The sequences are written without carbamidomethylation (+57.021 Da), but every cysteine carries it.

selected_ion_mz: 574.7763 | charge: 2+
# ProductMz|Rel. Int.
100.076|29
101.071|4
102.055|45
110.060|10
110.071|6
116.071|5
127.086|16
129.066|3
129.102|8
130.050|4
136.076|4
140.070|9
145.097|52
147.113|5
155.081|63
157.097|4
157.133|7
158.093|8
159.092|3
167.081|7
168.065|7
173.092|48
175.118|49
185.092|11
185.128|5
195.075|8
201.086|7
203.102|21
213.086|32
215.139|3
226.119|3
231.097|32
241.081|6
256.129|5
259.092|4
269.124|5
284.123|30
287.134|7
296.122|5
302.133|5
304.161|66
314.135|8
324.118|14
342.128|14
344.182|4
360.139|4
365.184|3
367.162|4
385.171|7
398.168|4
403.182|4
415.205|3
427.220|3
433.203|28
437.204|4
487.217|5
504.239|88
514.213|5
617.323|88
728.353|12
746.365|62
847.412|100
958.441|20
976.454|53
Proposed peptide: ATETELAEER, secure
Molecular formula: C46H77N13O21
Theoretical neutral mass: 1147.5357 Da
Precursor mass error: +2.0 ppm
Share of listed intensity explained: 83%
Stretches of unproven order: A1-T2
Assignments:
102.055 → imm. E
145.097 → a2
155.081 → b2-H2O
157.133 → internal-LA-CO
158.093 → y1-NH3
173.092 → b2
175.118 → y1
185.128 → internal-LA
201.086 → internal-AE
203.102 → internal-TE-CO
213.086 → internal-TE-H2O
231.097 → internal-TE
241.081 → internal-EE-H2O
259.092 → internal-EE
284.123 → b3-H2O
287.134 → y2-NH3
302.133 → b3
304.161 → y2
342.128 → internal-ETE-H2O
344.182 → internal-TEL
360.139 → internal-ETE
385.171 → b4-H2O
403.182 → b4
415.205 → y7-H2O(2+)
433.203 → y3
487.217 → y4-NH3
504.239 → y4
514.213 → b5-H2O
617.323 → y5
728.353 → y6-H2O
746.365 → y6
847.412 → y7
958.441 → y8-H2O
976.454 → y8

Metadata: The protein sample was treated with trypsin for digestion. Spectrometer: Q Exactive. Processing: isotope clusters collapsed and converted to charge 1; other peaks left as measured.